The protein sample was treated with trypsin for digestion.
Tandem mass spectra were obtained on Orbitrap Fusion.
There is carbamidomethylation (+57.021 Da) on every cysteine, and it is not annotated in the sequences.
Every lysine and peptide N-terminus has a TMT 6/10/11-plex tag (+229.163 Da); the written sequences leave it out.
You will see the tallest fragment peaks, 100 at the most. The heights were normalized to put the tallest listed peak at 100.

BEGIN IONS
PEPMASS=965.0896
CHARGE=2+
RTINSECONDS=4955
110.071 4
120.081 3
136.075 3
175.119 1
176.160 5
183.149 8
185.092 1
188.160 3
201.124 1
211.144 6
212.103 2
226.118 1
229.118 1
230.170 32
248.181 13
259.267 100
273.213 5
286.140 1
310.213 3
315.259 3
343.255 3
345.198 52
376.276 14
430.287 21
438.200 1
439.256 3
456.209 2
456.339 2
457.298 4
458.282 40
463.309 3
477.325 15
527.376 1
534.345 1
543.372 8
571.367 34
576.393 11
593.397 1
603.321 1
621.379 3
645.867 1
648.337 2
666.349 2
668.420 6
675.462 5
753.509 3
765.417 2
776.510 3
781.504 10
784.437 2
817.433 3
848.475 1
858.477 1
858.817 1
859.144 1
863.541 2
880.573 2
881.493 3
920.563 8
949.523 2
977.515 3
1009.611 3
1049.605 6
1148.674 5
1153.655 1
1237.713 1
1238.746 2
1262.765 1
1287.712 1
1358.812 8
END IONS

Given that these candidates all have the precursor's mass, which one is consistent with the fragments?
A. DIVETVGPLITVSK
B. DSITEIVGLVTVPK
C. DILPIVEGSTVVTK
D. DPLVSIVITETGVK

C fits best. Series b and y, matched ions: 6 for A, 2 for B, 17 for C and 2 for D.

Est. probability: 99%
Peak assignments: 183.15 [internal LP-28] | 201.12 [internal TV] | 211.14 [internal LP] | 229.12 [internal VE] | 230.17 [intact tag] | 286.14 [internal VEG] | 310.21 [internal PIV] | 345.20 [b1] | 376.28 [y1] | 430.29 [a2] | 439.26 [internal PIVE] | 458.28 [b2] | 477.33 [y2] | 543.37 [a3] | 571.37 [b3] | 576.39 [y3] | 668.42 [b4] | 675.46 [y4] | 753.51 [a5] | 776.51 [y5] | 781.50 [b5] | 863.54 [y6] | 880.57 [b6] | 920.56 [y7] | 1009.61 [b7] | 1049.61 [y8] | 1148.67 [y9] | 1358.81 [y11]